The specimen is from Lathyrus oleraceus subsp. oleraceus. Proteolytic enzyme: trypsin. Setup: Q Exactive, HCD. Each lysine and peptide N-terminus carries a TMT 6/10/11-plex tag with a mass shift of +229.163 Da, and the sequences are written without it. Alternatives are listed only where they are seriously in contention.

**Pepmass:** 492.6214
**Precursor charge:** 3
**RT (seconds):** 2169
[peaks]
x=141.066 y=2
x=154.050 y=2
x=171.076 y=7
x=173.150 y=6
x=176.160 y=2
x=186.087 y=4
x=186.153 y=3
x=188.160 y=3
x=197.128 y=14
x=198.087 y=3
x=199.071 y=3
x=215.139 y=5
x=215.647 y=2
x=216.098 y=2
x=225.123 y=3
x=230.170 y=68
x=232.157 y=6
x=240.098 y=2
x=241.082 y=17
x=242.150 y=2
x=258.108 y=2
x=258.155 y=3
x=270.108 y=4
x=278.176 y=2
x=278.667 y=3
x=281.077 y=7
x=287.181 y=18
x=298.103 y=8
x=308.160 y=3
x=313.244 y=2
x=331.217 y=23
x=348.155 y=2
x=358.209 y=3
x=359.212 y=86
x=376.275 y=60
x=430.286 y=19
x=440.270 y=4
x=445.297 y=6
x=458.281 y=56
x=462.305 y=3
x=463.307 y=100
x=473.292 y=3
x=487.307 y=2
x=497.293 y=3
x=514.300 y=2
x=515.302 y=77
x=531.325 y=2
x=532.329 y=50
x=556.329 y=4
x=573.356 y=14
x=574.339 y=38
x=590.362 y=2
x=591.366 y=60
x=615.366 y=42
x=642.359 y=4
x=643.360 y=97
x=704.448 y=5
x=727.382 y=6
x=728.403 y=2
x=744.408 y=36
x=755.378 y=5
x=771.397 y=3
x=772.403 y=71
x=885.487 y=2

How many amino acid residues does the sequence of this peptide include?
Residues: 9.

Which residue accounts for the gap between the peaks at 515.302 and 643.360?
Measured gap 128.058 versus residue mass 128.059: a match to glutamine (Q).

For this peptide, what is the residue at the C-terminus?
K = lysine.

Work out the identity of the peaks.
376.275 y_1 +K; 463.307 y_2 +S; 232.157 y_2(2+); 591.366 y_3 +Q; 704.448 y_4 +I; 359.212 b_1 +E; 458.281 b_2 +V; 515.302 b_3 +G; 643.360 b_4 +Q; 772.403 b_5 +E; 885.487 b_6 +I; 445.297 y_2-H2O; 573.356 y_3-H2O; 574.339 y_3-NH3; 287.181 y_3-H2O(2+); 440.270 b_2-H2O; 497.293 b_3-H2O; 755.378 b_5-NH3; 331.217 a_1; 430.286 a_2; 487.307 a_3; 615.366 a_4; 744.408 a_5; 186.087 int. GQ; 198.087 int. QS-H2O; 216.098 int. QS; 240.098 int. QE-H2O; 242.150 int. IQ; 258.108 int. QE; 230.170 whole tag

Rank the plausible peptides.
- EVGQEIQSK - 99%

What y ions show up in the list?
y1, y2, y3 and y4.

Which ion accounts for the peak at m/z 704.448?
You are looking at y_4 at m/z 704.448, which corresponds to the last 4 residues (IQSK), charge 1+.